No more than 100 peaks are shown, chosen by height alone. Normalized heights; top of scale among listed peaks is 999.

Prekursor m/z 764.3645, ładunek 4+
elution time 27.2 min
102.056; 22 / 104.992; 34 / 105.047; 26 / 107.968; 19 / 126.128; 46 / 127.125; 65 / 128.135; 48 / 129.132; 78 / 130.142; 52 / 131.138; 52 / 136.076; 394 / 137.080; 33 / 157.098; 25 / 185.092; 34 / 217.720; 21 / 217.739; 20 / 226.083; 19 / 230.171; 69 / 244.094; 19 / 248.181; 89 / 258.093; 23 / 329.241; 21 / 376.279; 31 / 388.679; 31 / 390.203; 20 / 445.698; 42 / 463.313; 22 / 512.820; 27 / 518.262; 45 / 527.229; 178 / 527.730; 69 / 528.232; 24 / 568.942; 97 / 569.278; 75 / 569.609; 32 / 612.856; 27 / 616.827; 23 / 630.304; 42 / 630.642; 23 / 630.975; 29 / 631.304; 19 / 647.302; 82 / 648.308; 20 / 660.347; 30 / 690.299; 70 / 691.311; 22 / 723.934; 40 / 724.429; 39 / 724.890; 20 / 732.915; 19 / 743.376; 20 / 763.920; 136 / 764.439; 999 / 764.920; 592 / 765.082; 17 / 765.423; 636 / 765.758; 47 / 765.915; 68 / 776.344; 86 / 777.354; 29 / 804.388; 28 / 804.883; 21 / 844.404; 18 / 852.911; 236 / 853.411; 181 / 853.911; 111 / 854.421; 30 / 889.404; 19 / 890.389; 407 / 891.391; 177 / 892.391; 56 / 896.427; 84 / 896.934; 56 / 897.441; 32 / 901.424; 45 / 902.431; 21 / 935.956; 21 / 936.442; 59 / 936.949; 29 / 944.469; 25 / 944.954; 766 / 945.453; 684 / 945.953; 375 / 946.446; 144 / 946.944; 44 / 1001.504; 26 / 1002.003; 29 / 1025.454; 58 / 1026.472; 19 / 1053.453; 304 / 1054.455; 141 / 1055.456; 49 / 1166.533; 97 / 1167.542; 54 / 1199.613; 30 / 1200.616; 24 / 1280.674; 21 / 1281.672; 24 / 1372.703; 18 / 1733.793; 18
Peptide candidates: {"(+229.16)-C(+57.02)QEENYLPSPC(+57.02)QSGQK(+229.16)PC(+57.02)GSGGR": "very strong, 99%"}
Calculated mass: 3053.4159 Da
Mass error: +4.2 ppm
Intensity explained: 60%
Bonds covered: 13 of 22
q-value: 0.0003
Neutral mass: 3053.429 Da
Order not shown by the fragments: C11-Q12, G14-K16, P17-R23
Assignments: 690.299 -> y7, 616.827 -> y10++, 660.347 -> y11++, 804.388 -> y13++, 852.911 -> y14++, 568.942 -> y14+++, 896.427 -> y15++, 944.954 -> y16++, 630.304 -> y16+++, 1001.504 -> y17++, 390.203 -> b1, 518.262 -> b2, 647.302 -> b3, 776.344 -> b4, 890.389 -> b5, 1053.453 -> b6, 1166.533 -> b7, 844.404 -> y14-NH3++, 935.956 -> y16-H2O++, 936.442 -> y16-NH3++, 1025.454 -> a6, 157.098 -> internal PS-CO, 185.092 -> internal PS, 226.083 -> internal EN-H2O, 244.094 -> internal EN, 258.093 -> internal PC(+57.02), 102.056 -> imm(E), 136.076 -> imm(Y), 230.171 -> tag ion, 126.128 -> reporter ion, 127.125 -> reporter ion, 128.135 -> reporter ion, 129.132 -> reporter ion, 130.142 -> reporter ion, 131.138 -> reporter ion, 137.080 -> imm(Y) 13C, 569.278 -> y14+++ 13C, 569.609 -> y14+++ 13C2, 630.642 -> y16+++ 13C, 630.975 -> y16+++ 13C2, 631.304 -> y16+++ 13C3, 648.308 -> b3 13C, 777.354 -> b4 13C, 804.883 -> y13++ 13C, 853.411 -> y14++ 13C, 853.911 -> y14++ 13C2, 891.391 -> b5 13C, 892.391 -> b5 13C2, 896.934 -> y15++ 13C, 897.441 -> y15++ 13C2, 936.949 -> y16-NH3++ 13C, 945.453 -> y16++ 13C, 945.953 -> y16++ 13C2, 1002.003 -> y17++ 13C, 1054.455 -> b6 13C, 1055.456 -> b6 13C2, 1167.542 -> b7 13C

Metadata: The sample originates from Rattus norvegicus. Conditions of this sample: material: adenohypophysis; multiplexed conditions: negative control and GnRH (gonadorelin) treated. The enzyme used for digestion was trypsin. Mass spectrometer Q Exactive HF, fragmentation HCD.